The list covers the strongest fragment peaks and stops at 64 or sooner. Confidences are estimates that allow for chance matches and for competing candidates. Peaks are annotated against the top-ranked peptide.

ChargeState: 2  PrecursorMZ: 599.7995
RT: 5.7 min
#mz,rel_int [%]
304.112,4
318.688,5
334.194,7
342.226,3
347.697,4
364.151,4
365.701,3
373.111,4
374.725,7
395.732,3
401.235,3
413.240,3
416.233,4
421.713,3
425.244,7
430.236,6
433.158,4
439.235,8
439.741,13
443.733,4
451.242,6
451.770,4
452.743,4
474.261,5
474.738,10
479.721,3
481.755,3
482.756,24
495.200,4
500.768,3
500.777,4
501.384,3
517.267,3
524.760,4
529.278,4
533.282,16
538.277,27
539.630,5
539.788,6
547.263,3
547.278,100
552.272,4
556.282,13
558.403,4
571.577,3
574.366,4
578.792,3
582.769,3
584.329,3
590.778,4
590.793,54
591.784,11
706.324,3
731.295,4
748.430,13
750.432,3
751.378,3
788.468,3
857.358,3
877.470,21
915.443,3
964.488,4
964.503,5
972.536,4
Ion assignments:
342.226 → b3+
748.430 → b6+
877.470 → b7+
439.235 → b7++
964.503 → b8+
482.756 → b8++
547.278 → b9++
304.112 → y3-H2O+
433.158 → y4-H2O+
584.329 → b5-NH3+
430.236 → b7-H2O++
538.277 → b9-H2O++
590.793 → parent-H2O++
364.151 → internal-FES
Top hit: GRKKMFESES
Confidence: 98%
Runners-up: n/a
Modified residues: none | Molecular formula: C50H83N15O17S | Mass error: +2.7 ppm | Protein match: Troponin I, fast skeletal muscle (Tnni2, P13412) | Organism: Mus musculus | Order not shown by the fragments: G1-K3, K4-F6

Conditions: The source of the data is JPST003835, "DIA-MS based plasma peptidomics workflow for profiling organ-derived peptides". The sample originates from Mus musculus. Recorded for this sample: material: muscle; extract: endogenous peptide extract. No protease digestion was performed before the peptides were measured. Acquired on timsTOF HT.